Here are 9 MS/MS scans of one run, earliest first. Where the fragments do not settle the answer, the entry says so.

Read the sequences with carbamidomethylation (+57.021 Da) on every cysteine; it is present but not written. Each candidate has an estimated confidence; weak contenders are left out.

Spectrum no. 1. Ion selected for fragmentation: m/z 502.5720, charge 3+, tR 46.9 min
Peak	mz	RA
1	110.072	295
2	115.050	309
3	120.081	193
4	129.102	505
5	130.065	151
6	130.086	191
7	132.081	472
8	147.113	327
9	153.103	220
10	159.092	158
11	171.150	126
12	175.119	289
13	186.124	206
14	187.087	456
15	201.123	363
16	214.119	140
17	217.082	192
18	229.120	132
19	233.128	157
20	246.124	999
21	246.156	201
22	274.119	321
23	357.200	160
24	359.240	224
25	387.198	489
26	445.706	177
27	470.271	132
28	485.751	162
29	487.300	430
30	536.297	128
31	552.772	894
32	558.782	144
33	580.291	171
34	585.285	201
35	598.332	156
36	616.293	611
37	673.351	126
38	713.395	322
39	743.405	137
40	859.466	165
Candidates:
  SWDEQNNEVQKK picked at isotope +1 (confidence 0.80)
  other (confidence 0.20)
Neutral mass: 1504.694 Da (M+1 peak)
Interpreted peaks: y_1 147.113; y_7 859.466; y_9²⁺ 558.782; y_10²⁺ 616.293; b_2 274.119; y_1-H2O 129.102; y_1-NH3 130.086; y_8-NH3²⁺ 485.751; a_2 246.124; immonium W 159.092

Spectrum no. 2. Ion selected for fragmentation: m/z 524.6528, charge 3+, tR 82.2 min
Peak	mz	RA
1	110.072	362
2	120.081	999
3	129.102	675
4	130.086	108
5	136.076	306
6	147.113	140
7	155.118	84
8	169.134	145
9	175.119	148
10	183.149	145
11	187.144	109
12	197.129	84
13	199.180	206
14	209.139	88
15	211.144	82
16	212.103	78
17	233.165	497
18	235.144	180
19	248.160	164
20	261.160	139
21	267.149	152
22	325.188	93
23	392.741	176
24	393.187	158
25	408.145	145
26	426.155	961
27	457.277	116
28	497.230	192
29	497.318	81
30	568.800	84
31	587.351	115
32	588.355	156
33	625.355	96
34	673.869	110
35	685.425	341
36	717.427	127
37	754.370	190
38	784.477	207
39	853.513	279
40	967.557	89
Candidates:
  LFTLKNPAGGPLITK picked at isotope +2 (confidence 0.90)
Calculated mass: 1568.9290 Da | Share of listed intensity explained: 45% | Neutral mass: 1570.937 Da (M+2 peak)
Interpreted peaks: y_1 147.113; y_2 248.160; y_7 685.425; y_9 853.513; y_10 967.557; b_2 261.160; b_6 717.427; y_1-H2O 129.102; y_1-NH3 130.086; b_4-H2O 457.277; a_2 233.165; GGP internal 212.103; GGPL internal 325.188; immonium F 120.081

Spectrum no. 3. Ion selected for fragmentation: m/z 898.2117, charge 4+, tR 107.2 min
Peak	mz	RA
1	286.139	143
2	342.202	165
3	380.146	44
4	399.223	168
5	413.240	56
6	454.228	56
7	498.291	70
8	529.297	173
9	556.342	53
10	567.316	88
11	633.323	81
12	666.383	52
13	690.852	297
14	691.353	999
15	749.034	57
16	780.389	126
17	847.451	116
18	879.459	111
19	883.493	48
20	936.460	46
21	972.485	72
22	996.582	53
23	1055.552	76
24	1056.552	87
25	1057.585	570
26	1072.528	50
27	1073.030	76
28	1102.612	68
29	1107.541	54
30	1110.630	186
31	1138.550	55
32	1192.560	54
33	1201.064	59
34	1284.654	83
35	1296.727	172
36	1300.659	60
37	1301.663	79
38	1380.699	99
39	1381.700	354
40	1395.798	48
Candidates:
  VIKEVEQYIPEHCVFASNTSSLPITQIAEASK picked at isotope +1 (confidence 0.60)
  other (confidence 0.40)
Neutral mass: 3588.818 Da (M+1 peak)
Interpreted peaks: y_8 847.451; y_10 1057.585; y_10²⁺ 529.297; y_24²⁺ 1300.659; b_9 1102.612; b_15²⁺ 936.460; b_18²⁺ 1072.528; b_19³⁺ 749.034; b_21-H2O²⁺ 1201.064; b_18²⁺ isotope 1073.030

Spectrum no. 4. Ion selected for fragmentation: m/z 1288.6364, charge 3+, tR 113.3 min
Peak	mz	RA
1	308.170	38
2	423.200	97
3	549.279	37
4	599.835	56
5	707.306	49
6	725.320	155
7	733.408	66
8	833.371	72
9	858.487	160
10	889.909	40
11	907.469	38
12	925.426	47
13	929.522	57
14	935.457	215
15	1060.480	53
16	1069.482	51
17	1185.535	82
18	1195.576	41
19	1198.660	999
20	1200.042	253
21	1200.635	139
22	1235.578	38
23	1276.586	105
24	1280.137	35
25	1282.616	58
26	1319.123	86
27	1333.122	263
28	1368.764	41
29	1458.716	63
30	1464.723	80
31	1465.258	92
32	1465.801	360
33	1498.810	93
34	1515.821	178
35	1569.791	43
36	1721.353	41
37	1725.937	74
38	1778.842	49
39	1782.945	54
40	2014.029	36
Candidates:
  HGIDSSQPLPYSHMDIAGSSGPYPGIPTAAPIVAMATR picked at isotope +1 (confidence 0.90)
Calculated mass: 3861.8818 Da | Share of listed intensity explained: 74% | Neutral mass: 3862.887 Da (M+1 peak)
Interpreted peaks: y_5 549.279; y_8 858.487; y_9 929.522; y_12 1198.660; y_12²⁺ 599.835; y_14 1368.764; y_15 1465.801; y_15²⁺ 733.408; y_17 1725.937; y_18 1782.945; y_21 2014.029; y_29²⁺ 1464.723; y_31²⁺ 1569.791; b_3 308.170; b_4 423.200; b_7 725.320; b_9 935.457; b_11 1195.576; b_12 1282.616; b_15²⁺ 833.371; b_16²⁺ 889.909; b_17²⁺ 925.426; b_21²⁺ 1069.482; b_25²⁺ 1276.586; b_26²⁺ 1333.122; b_7-H2O 707.306; b_21-H2O²⁺ 1060.480

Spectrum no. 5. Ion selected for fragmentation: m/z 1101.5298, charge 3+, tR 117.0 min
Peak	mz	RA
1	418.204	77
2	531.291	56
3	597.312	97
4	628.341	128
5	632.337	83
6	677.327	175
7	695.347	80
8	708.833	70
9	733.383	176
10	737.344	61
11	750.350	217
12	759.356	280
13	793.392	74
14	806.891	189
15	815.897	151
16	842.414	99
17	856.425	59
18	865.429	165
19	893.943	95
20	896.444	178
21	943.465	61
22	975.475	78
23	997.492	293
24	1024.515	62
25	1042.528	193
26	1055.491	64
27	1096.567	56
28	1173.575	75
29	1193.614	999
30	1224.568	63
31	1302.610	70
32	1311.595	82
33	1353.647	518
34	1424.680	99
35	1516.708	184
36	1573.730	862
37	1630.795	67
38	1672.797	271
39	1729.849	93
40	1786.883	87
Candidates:
  KHENSVFTVMENTLVGYCPVTYTTLNER (confidence 0.99)
Calculated mass: 3301.5747 Da | Share of listed intensity explained: 93% | Neutral mass: 3301.568 Da
Interpreted peaks: y_3 418.204; y_4 531.291; y_5 632.337; y_6 733.383; y_7 896.444; y_8 997.492; y_9 1096.567; y_10 1193.614; y_10²⁺ 597.312; y_11 1353.647; y_11²⁺ 677.327; y_12 1516.708; y_13 1573.730; y_14 1672.797; b_6 695.347; b_7 842.414; b_8 943.465; b_9 1042.528; b_10 1173.575; b_11 1302.610; b_12²⁺ 708.833; b_13²⁺ 759.356; b_14 1630.795; b_14²⁺ 815.897; b_15 1729.849; b_15²⁺ 865.429; b_16 1786.883; b_16²⁺ 893.943; b_17²⁺ 975.475; b_18²⁺ 1055.491; b_9-H2O 1024.515; b_13-H2O²⁺ 750.350; b_14-H2O²⁺ 806.891; b_15-H2O²⁺ 856.425

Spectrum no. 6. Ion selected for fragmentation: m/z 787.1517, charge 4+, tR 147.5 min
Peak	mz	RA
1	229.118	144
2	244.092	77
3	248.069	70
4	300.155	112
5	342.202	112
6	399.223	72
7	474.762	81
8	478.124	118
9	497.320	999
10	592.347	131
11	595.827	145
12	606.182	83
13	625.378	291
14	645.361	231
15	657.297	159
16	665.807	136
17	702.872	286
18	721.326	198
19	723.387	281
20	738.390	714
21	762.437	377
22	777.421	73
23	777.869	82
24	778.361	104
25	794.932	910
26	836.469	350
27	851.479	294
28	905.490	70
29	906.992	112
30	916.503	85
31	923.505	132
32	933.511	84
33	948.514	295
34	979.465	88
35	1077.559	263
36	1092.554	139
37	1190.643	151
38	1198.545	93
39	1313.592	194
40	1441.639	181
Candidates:
  IDILHMLSCDDQLLADVLEWHQPPKR picked at isotope +3 (confidence 0.99)
Calculated mass: 3141.5740 Da | Share of listed intensity explained: 90% | Neutral mass: 3144.578 Da (M+3 peak)
Interpreted peaks: y_4 497.320; y_5 625.378; y_6 762.437; y_7 948.514; y_7²⁺ 474.762; y_8 1077.559; y_9 1190.643; y_9²⁺ 595.827; y_10²⁺ 645.361; y_11²⁺ 702.872; y_12²⁺ 738.390; y_13²⁺ 794.932; y_14²⁺ 851.479; b_2 229.118; b_3 342.202; b_5 592.347; b_6 723.387; b_7 836.469; b_8 923.505; b_11 1313.592; b_11²⁺ 657.297; b_12 1441.639; b_12²⁺ 721.326; b_13²⁺ 777.869; y_15-NH3²⁺ 906.992; b_8-H2O 905.490; DQ internal 244.092; SC internal 248.069; LAD internal 300.155; LADV internal 399.223; SCDD internal 478.124

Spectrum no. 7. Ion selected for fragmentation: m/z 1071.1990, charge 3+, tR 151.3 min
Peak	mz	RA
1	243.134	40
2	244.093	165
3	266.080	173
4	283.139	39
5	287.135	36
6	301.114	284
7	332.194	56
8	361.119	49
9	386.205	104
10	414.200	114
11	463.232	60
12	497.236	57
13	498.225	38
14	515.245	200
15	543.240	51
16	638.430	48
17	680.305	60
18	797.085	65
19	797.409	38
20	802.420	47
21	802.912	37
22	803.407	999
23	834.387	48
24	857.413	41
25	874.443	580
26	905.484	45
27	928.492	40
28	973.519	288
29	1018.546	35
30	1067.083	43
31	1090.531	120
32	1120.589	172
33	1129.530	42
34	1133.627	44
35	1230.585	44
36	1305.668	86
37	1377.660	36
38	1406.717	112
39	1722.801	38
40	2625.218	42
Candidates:
  DQGLTPDSLYASELLEATGQFVAPGSVMGQK picked at isotope +2 (confidence 0.90)
Calculated mass: 3208.5598 Da | Share of listed intensity explained: 75% | Neutral mass: 3210.575 Da (M+2 peak)
Interpreted peaks: y_3 332.194; y_4 463.232; y_8 803.407; y_9 874.443; y_10 973.519; y_11 1120.589; y_13 1305.668; y_14 1406.717; b_2 244.093; b_3 301.114; b_4 414.200; b_5 515.245; y_9-NH3 857.413; b_5-H2O 497.236; b_5-NH3 498.225; b_12-H2O 1230.585; a_4 386.205; EL internal 243.134; TGQ internal 287.135

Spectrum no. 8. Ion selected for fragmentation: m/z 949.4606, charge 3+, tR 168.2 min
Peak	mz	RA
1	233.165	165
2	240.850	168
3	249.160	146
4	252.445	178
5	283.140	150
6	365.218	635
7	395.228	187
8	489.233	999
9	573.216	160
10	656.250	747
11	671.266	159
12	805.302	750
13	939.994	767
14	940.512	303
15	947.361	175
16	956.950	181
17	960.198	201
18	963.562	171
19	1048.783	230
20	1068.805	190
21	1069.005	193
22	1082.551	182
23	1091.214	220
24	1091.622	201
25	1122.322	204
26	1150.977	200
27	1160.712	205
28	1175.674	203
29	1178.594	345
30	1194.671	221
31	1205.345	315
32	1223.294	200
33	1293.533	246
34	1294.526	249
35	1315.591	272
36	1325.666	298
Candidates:
  EPMMNAMPYIDILFGNETEALVFAK picked at isotope +2 (confidence 0.60)
  other (confidence 0.40)
Neutral mass: 2845.360 Da (M+2 peak)
Interpreted peaks: y_3 365.218; y_11 1178.594; y_12 1325.666; b_7 805.302; b_11 1293.533; b_6-H2O 656.250; PYID internal 489.233; b_11 isotope 1294.526

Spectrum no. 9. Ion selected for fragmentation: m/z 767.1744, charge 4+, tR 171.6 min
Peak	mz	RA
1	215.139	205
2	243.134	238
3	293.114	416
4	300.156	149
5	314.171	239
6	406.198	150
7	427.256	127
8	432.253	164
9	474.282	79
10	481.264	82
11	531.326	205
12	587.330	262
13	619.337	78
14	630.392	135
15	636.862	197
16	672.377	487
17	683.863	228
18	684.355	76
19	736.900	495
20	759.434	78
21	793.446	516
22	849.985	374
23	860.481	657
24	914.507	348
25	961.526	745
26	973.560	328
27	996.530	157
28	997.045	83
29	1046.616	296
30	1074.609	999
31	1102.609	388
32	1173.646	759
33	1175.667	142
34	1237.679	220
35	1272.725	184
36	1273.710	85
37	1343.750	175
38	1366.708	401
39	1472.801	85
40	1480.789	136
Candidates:
  VAFRPLYGGLYEIIEAVAEITEVVKER picked at isotope +1 (confidence 0.99)
Calculated mass: 3063.6645 Da | Share of listed intensity explained: 94% | Neutral mass: 3064.668 Da (M+1 peak)
Interpreted peaks: y_3 432.253; y_4 531.326; y_5 630.392; y_6 759.434; y_7 860.481; y_8 973.560; y_9 1102.609; y_10 1173.646; y_10²⁺ 587.330; y_11 1272.725; y_11²⁺ 636.862; y_12 1343.750; y_12²⁺ 672.377; y_13 1472.801; y_13²⁺ 736.900; y_14²⁺ 793.446; y_15²⁺ 849.985; y_16²⁺ 914.507; b_4 474.282; b_9 961.526; b_9²⁺ 481.264; b_10 1074.609; b_11 1237.679; b_11²⁺ 619.337; b_12 1366.708; b_12²⁺ 683.863; a_10 1046.616; IT internal 215.139; EI internal 243.134; YE internal 293.114; EAV internal 300.156; IEA internal 314.171; LYE internal 406.198; IIEA internal 427.256

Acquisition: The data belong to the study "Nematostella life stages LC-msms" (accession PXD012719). Sample species: Nematostella vectensis. The peptides result from digestion with trypsin. The fragmentation method was HCD, and the measurements were made on Q Exactive.